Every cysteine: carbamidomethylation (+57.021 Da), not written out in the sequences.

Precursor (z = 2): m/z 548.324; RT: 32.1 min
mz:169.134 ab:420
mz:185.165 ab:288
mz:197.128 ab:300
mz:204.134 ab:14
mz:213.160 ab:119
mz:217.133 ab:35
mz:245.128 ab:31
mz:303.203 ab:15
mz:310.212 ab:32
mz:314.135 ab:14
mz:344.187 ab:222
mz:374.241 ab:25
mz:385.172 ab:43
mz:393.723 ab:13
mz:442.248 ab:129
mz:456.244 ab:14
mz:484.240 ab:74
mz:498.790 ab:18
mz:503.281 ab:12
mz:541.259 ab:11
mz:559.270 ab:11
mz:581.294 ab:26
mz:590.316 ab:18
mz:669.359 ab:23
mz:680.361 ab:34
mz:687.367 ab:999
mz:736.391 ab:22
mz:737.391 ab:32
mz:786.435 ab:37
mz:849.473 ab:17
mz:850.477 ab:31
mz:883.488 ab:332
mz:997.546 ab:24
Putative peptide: VLPVPSEAVGK (very strong, 99%)
Modified residues: none
Formula: C50H86N12O15
Calculated mass: 1094.6336 Da
Share of listed intensity explained: 93%
Cleavages seen: 9 of 10
Observed mass: 1094.633 Da
Order not shown by the fragments: G10-K11
Explained peaks: 687.367 y7, 169.134 PV-CO internal, 883.488 y9, 197.128 PV internal, 185.165 a2, 344.187 y7 2+, 442.248 y9 2+, 213.160 b2, 484.240 PSEAV internal, 385.172 PSEA internal, 786.435 y8, 310.212 b3, 581.294 PVPSEA internal, 374.241 y4, 669.359 y7-H2O, 590.316 y6, 498.790 y10 2+, 303.203 y3, 204.134 y2, 314.135 PSE internal, 393.723 y8 2+, 503.281 y5, 541.259 PSEAVG internal

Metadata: Sample details: run type: standard. The method of fragmentation was HCD. No biological sample was used; the peptides were synthesised.